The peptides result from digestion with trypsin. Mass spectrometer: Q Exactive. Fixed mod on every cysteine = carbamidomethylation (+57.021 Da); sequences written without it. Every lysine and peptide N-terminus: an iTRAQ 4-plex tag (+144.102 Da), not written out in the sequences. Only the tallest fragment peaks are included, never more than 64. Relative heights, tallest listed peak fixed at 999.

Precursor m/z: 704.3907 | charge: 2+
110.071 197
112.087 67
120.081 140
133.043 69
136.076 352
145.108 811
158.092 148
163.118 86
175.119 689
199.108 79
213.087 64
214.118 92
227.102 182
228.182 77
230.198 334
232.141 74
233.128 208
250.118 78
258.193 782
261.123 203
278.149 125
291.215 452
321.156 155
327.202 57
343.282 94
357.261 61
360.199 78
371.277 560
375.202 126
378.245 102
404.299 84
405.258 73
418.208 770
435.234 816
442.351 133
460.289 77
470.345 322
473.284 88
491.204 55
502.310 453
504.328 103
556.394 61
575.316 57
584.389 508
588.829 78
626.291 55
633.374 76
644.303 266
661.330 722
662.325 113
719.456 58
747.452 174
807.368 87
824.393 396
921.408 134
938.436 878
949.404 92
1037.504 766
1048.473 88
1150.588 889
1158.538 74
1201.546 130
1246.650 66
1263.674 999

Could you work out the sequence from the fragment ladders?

Converting the precursor at m/z 704.3907 (2+) to neutral mass gives 1406.767 Da.

y series, reading in from the C-terminus, initial value water plus a proton (19.018):
y1 175.119: +156.101 = R
y3 435.234: +260.115 = a gap, perhaps L/I + M(+15.99), or P + Y
y5 661.330: +226.096 = a gap, perhaps E + P
y6 824.393: +163.063 = Y
y7 938.436: +114.043 = N
y8 1037.504: +99.068 = V
y9 1150.588: +113.084 = L/I
From the final y ion to the full peptide (MH+): 257.19 = L/I with the terminal +144.10

b ladder, read from the N-terminal end, beginning with a proton (1.007):
b1 258.193: +257.186 = L/I with the terminal +144.10
b2 371.277: +113.084 = L/I
b3 470.345: +99.068 = V
b4 584.389: +114.044 = N
b5 747.452: +163.063 = Y

These singly charged ions give only part of the sequence: LLVNY(226.096 Da)(260.115 Da)R. I and L are not distinguished.

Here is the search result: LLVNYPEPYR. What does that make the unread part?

226.096 Da is PE, whose residues add up to 226.095.
260.115 Da is PY, whose residues add up to 260.116.
The peptide's calculated mass is 1406.768 Da.

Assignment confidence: 99%
Explained peaks:
mz,ion
175.12,y1 +R
435.23,y3 +PY
661.33,y5 +PE
824.39,y6 +Y
938.44,y7 +N
1037.50,y8 +V
1150.59,y9 +L
258.19,b1 +L
371.28,b2 +L
470.35,b3 +V
584.39,b4 +N
747.45,b5 +Y
158.09,y1-NH3
321.16,y2-NH3
418.21,y3-NH3
644.30,y5-NH3
807.37,y6-NH3
921.41,y7-NH3
230.20,a1
343.28,a2
442.35,a3
556.39,a4
719.46,a5
199.11,internal PE-CO
214.12,internal VN
227.10,internal PE
233.13,internal YP-CO
261.12,internal YP
327.20,internal LVN
112.09,imm(R-NH3)
136.08,imm(Y)
145.11,whole tag